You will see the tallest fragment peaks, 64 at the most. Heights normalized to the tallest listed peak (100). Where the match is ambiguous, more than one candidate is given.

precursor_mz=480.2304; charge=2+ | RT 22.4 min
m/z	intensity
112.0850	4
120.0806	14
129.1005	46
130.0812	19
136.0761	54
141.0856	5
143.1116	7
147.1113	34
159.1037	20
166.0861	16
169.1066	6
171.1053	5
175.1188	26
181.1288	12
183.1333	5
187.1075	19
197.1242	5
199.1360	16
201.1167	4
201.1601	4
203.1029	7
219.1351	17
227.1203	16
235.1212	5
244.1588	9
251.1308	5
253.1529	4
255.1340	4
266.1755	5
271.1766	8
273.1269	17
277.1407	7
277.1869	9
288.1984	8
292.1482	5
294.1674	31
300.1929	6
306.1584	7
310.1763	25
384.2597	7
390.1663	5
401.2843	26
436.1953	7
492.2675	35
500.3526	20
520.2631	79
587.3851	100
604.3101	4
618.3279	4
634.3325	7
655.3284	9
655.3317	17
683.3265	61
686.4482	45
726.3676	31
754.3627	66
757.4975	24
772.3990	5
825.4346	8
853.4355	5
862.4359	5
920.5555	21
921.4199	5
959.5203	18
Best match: [+26.0157]-VM[+15.9949]YVDYK (prob. 0.35)
Neutral mass: 958.446 Da
Ion assignments:
mz,ion
136.0761,immonium Y
129.1005,y1-H2O
147.1113,y1
310.1763,y2
273.1269,b2
436.1953,b3

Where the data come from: Peptides were produced with trypsin as the protease.